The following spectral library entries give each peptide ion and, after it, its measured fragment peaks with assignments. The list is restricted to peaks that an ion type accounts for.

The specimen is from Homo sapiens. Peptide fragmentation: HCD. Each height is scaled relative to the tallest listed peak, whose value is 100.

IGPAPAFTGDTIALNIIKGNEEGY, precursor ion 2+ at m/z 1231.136
169.097/34.52 [int(PA)]
226.118/36.25 [int(GPA)]
240.135/7.18 [int(APA)]
268.165/44.75 [b3]
311.207/53.03 [a4]
316.164/25.46 [int(PAF)]
339.202/40.21 [b4]
484.256/7.56 [int(PAPAF)]
507.293/16.06 [b6]
589.262/30.00 [int(PAFTGD)]
654.357/26.37 [b7]
755.410/17.91 [b8]
796.346/100.00 [y7]
909.431/52.15 [y8]
927.451/9.53 [b10]
1022.512/25.88 [y9]
1028.508/8.48 [b11]
1047.551/19.62 [b21++]
1053.032/22.63 [y20-H2O++]
1062.036/61.96 [y20++]
1119.545/7.60 [y10-NH3]
1136.558/54.69 [y10]
1141.575/7.35 [b12]
1146.083/34.84 [y22++]
1174.588/16.64 [y23++]
1212.628/26.39 [b13]
1222.618/9.12 [prec-NH3++]
1249.643/34.89 [y11]
1320.682/55.62 [y12]
1325.718/7.15 [b14]
1433.760/25.54 [y13]
1534.818/43.24 [y14]
1552.845/7.93 [b16]
1649.851/8.53 [y15]
1706.858/47.24 [y16]
1807.905/59.52 [y17]
1954.990/32.18 [y18]
2025.989/16.86 [y19]
2106.018/15.14 [y20-NH3]
2123.071/92.19 [y20]
ID confidence: firm, 99%

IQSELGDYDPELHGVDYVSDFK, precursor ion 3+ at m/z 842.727
110.071/8.82 [immonium H]
120.081/21.02 [immonium F]
129.102/22.97 [y1-H2O]
130.086/15.31 [y1-NH3]
136.076/25.44 [immonium Y]
147.113/27.73 [y1]
189.086/9.95 [int(SE-CO)]
214.155/8.17 [a2]
216.098/13.89 [int(QS)]
217.081/36.96 [int(SE)]
225.123/42.97 [b2-NH3]
227.102/19.12 [int(PE)]
242.150/92.38 [b2]
276.170/10.40 [y2-H2O]
279.097/18.87 [int(DY)]
286.139/16.52 [int(LGD)]
294.181/100.00 [y2]
311.171/13.72 [b3-H2O]
327.130/10.93 [int(QSE-H2O)]
329.182/16.48 [b3]
330.165/19.69 [int(SEL)]
340.185/14.17 [int(PEL)]
345.140/11.78 [int(QSE)]
394.123/7.89 [int(DYD)]
409.207/14.11 [y3]
440.213/16.46 [b4-H2O]
451.145/16.24 [int(GDYD)]
458.224/16.11 [b4]
477.245/12.55 [int(PELH)]
496.239/44.04 [y4]
583.776/15.58 [y10++]
595.309/11.02 [y5]
640.317/7.86 [y11++]
753.366/62.30 [y13++]
758.375/16.60 [y6]
810.872/9.11 [y14++]
873.393/17.81 [y7]
978.437/14.70 [y17++]
1029.487/68.99 [y9]
1166.545/56.49 [y10]
1279.624/17.82 [y11]
1505.726/47.39 [y13]
ID confidence: firm, 99%

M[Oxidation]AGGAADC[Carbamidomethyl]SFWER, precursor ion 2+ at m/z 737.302
120.081/8.20 [immonium F]
155.082/10.55 [b2-CH4SO]
175.119/42.87 [y1]
186.088/6.15 [int(AGG)]
191.085/100.00 [a2]
212.104/18.26 [b3-CH4SO]
219.080/81.74 [b2]
269.125/7.07 [b4-CH4SO]
276.103/8.65 [b3]
304.161/18.18 [y2]
333.123/9.95 [b4]
340.163/20.41 [b5-CH4SO]
404.159/9.25 [b5]
411.199/9.76 [b6-CH4SO]
490.242/29.30 [y3]
637.309/20.46 [y4]
724.344/9.59 [y5]
884.372/52.15 [y6]
999.396/64.75 [y7]
1070.436/73.58 [y8]
1141.471/27.34 [y9]
1255.514/74.02 [y11]
1326.549/20.30 [y12]
ID confidence: firm, 99%

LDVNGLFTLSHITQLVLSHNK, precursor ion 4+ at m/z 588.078
201.123/77.91 [a2]
229.118/74.11 [b2]
243.131/14.71 [y4++]
261.154/33.92 [y2]
271.140/13.34 [int(VNG)]
285.155/15.30 [int(NGL)]
338.178/13.73 [int(LSH)]
398.211/30.75 [y3]
485.247/47.81 [y4]
598.330/100.00 [y5]
599.325/16.53 [b11++]
697.389/34.91 [y6]
745.414/30.82 [y13++]
795.951/50.30 [y14++]
810.469/14.29 [y7]
818.434/27.66 [b15-NH3++]
869.484/72.52 [y15++]
954.522/38.28 [y17++]
1039.578/47.16 [y9]
ID confidence: firm, 99%

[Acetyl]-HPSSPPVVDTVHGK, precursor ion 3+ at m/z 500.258
110.071/33.37 [immonium H]
129.102/8.14 [y1-H2O]
152.082/29.57 [a1]
204.135/19.49 [y2]
341.193/42.92 [y3]
433.181/38.06 [b4-H2O]
440.268/16.15 [y4]
451.192/100.00 [b4]
530.244/19.43 [b5-H2O]
541.319/22.78 [y5]
656.337/49.39 [y6]
737.403/7.82 [y7-H2O]
744.368/38.96 [b7]
755.403/56.05 [y7]
ID confidence: firm, 99%